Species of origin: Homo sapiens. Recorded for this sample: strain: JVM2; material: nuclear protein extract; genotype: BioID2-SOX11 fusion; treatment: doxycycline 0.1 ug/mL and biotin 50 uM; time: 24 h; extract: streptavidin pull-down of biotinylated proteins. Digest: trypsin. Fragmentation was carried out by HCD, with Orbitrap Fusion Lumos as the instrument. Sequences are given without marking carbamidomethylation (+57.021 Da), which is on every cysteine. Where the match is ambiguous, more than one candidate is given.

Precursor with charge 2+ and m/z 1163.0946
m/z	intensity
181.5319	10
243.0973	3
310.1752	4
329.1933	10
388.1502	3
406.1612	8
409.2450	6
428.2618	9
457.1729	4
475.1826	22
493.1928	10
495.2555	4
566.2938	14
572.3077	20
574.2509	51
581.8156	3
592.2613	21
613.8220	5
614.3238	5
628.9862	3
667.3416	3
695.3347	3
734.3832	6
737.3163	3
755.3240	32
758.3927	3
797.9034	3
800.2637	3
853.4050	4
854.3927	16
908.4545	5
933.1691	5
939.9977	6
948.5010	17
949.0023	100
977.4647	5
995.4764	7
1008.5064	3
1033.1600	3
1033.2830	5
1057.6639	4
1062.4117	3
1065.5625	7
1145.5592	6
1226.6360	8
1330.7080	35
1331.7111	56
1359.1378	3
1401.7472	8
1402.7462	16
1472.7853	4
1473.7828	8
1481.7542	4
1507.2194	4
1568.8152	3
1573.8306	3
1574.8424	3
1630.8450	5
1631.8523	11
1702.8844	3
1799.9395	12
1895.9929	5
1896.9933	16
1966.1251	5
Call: GDGVTPPAGTAAPAPPPLSQDVPGR [0.90]
Formula: C101H161N29O34
Theoretical neutral mass: 2324.1761 Da
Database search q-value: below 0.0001
Protein's organism: Homo sapiens
Observed mass: 2324.175 Da
Residues the ladder does not order: G1-T5, P6-A8, P13-P15, P16-D21, P23-R25
Identified fragments: 329.1933 y3+ | 428.2618 y4+ | 1065.5625 y10+ | 1330.7080 y13+ | 1401.7472 y14+ | 1472.7853 y15+ | 1573.8306 y16+ | 1630.8450 y17+ | 1895.9929 y20+ | 948.5010 y20++ | 695.3347 b8+ | 853.4050 b10+ | 995.4764 b12+ | 977.4647 b12-H2O+ | 1145.5592 b14-H2O+ | 667.3416 a8+ | 495.2555 internal PPAGTA | 1331.7111 y13+ isotope | 1574.8424 y16+ isotope